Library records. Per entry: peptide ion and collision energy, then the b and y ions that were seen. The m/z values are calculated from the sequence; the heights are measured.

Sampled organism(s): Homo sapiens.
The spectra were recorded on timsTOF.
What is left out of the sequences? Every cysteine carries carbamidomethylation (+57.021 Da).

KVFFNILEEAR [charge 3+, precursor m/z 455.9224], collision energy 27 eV
318.679 67 b5^2
375.199 25 y3
504.241 100 y4
522.307 11 b4
617.325 38 y5
619.332 44 y10^2
636.350 23 b5
730.409 13 y6
749.434 19 b6
844.452 31 y7

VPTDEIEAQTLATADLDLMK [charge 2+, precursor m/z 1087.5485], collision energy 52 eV
391.237 53 y3
413.203 93 b4
506.264 70 y4
542.246 51 b5
655.330 30 b6
734.375 81 y6
784.372 66 b7
805.412 59 y7
855.409 42 b8
906.460 10 y8
977.497 100 y9
1084.516 83 b10
1197.600 73 b11

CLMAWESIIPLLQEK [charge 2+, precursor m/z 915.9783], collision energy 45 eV
274.122 88 b2
404.214 32 y3
476.200 47 b4
517.298 29 y4
630.382 61 y5
727.435 100 y6
791.321 72 b6
840.519 30 y7
953.603 30 y8
1104.522 32 b9
1169.678 20 y10
1355.757 25 y11
1426.794 45 y12

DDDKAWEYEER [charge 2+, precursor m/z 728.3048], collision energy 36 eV
304.162 100 y2
346.088 32 b3
545.220 46 b5
596.267 56 y4
725.310 77 y5
860.342 93 b7
911.389 6 y6
982.427 29 y7

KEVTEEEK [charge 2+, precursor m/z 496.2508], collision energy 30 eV
258.145 89 b2
405.198 35 y3
534.241 70 y4
635.288 100 y5
716.346 43 b6
734.357 14 y6
845.389 90 b7
863.399 100 y7

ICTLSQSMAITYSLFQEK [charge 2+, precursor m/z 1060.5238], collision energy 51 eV
375.170 48 b3
404.214 68 y3
575.286 100 b5
751.398 86 y6
790.376 16 b7
992.454 30 b9
1128.594 40 y9
1206.586 60 b11